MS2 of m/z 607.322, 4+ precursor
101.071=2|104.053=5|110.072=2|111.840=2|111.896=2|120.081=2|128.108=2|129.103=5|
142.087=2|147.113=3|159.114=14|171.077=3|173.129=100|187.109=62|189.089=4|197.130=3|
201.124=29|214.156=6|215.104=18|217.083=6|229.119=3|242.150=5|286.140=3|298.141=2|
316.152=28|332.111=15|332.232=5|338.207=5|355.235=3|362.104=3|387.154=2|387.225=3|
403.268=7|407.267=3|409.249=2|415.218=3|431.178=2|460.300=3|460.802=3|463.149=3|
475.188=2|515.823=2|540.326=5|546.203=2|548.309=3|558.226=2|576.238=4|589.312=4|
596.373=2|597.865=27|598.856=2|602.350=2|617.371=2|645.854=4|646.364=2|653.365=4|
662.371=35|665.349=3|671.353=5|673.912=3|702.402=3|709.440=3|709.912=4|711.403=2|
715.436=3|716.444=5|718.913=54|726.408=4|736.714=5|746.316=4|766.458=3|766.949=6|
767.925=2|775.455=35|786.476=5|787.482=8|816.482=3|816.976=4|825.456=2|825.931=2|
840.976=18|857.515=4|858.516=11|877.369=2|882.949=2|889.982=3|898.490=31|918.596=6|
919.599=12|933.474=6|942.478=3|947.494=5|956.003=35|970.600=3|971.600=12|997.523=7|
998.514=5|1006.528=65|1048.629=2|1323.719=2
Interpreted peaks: 147.113 = y(1) +K, 332.232 = y(3) +GK, 403.268 = y(4) +A, 540.326 = y(5) +H, 726.408 = y(6) +W, 548.309 = y(9)^2 +NRV, 662.371 = y(11)^2 +EV, 718.913 = y(12)^2 +I, 775.455 = y(13)^2 +L, 840.976 = y(14)^2 +M, 898.490 = y(15)^2 +D, 956.003 = y(16)^2 +D, 1006.528 = y(17)^2 +T, 671.353 = y(17)^3, 201.124 = b(2) +SL, 316.152 = b(3) +D, 415.218 = b(4) +V, 877.369 = b(8), 129.103 = y(1)-H2O, 653.365 = y(11)-H2O^2, 709.912 = y(12)-H2O^2, 766.949 = y(13)-NH3^2, 889.982 = y(15)-NH3^2, 947.494 = y(16)-NH3^2, 997.523 = y(17)-H2O^2, 298.141 = b(3)-H2O, 173.129 = a(2), 387.225 = a(4), 187.109 = internal DV-CO, 189.089 = internal TD-CO, 215.104 = internal DV, 217.083 = internal TD, 229.119 = internal LD, 332.111 = internal TDD, 362.104 = internal DDM, 431.178 = internal DVTD, 463.149 = internal TDDM, 475.188 = internal DDML, 104.053 = imm. M, 110.072 = imm. H
Suggested sequence: SLDVTDDMLIEVNRVWHAGKK (confidence 99%)
Modified residues: none
Formula: C106H172N30O33S
Calculated monoisotopic mass: 2425.2424 Da
Bond coverage: 15 of 20
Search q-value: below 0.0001
Species: Nitratidesulfovibrio vulgaris
Stretches of unproven order: S1-L2, E11-V12, N13-V15, G19-K20

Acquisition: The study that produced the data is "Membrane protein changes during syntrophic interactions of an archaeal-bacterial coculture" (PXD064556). The study covers Nitratidesulfovibrio vulgaris str. Hildenborough and Methanococcus maripaludis S2. Sample conditions: material: whole cells; medium: CCMA medium, anaerobic, 37 °C; time: stationary phase. The digestion used trypsin. Tandem mass spectra were obtained on Orbitrap Exploris 480 by means of HCD fragmentation.